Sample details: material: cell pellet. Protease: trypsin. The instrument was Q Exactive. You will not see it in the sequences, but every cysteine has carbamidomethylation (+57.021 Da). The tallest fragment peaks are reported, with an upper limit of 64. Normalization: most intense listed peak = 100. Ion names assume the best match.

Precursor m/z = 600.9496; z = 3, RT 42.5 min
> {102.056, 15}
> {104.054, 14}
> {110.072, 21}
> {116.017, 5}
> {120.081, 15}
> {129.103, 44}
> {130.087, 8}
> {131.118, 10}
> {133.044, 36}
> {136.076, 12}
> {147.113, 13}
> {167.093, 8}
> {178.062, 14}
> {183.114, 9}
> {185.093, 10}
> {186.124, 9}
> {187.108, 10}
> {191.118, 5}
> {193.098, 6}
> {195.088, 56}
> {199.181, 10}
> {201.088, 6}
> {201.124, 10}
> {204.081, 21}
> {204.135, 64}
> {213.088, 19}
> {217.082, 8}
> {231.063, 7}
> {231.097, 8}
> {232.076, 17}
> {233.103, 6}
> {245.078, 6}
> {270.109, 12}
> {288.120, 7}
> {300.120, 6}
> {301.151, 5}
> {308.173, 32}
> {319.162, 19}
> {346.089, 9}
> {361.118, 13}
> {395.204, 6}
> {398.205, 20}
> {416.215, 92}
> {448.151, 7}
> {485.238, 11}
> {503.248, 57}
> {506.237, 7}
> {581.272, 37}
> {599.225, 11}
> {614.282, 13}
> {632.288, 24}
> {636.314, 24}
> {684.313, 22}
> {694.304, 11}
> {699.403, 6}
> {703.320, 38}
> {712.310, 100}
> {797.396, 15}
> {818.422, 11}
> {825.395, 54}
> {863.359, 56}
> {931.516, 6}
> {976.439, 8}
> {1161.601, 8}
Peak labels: y1 +K (147.113), y2 +G (204.135), y3 +D (319.162), y4 +P (416.215), y5 +S (503.248), y6 +E (632.288), y8 +CA (863.359), y9 +L (976.439), b2 +GH (195.088), b3 +I (308.173), b4 +S (395.204), b6 +EG (581.272), b7 +M (712.310), b8 +L (825.395), y1-H2O (129.103), y1-NH3 (130.087), y2-H2O (186.124), y2-NH3 (187.108), y3-H2O (301.151), y4-H2O (398.205), y5-H2O (485.238), y6-H2O (614.282), b5-H2O (506.237), b7-H2O (694.304), b13-H2O(2+) (684.313), a2 (167.093), a8 (797.396), internal IS-H2O (183.114), internal SP (185.093), internal AE (201.088), internal IS (201.124), internal CA-CO (204.081), internal PD (213.088), internal SE (217.082), internal CA (232.076), internal PDG (270.109), internal AES (288.120), internal SPD (300.120), internal CAE (361.118), internal CAES (448.151), imm(E) (102.056), imm(M) (104.054), imm(H) (110.072), imm(C(cam)) (133.044)
ID: GHISEGMLLCAESPDGK
Conf.: firm, 99%
Precursor mass error: +4.9 ppm
Bond coverage: 13 of 16
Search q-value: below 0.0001
Source protein: Methionine--tRNA ligase (ygjH, A0A0B7GW21)
Residues: 81-97
Neutral mass: 1799.827 Da
Residues the ladder does not order: G1-H2, E5-G6, C10-A11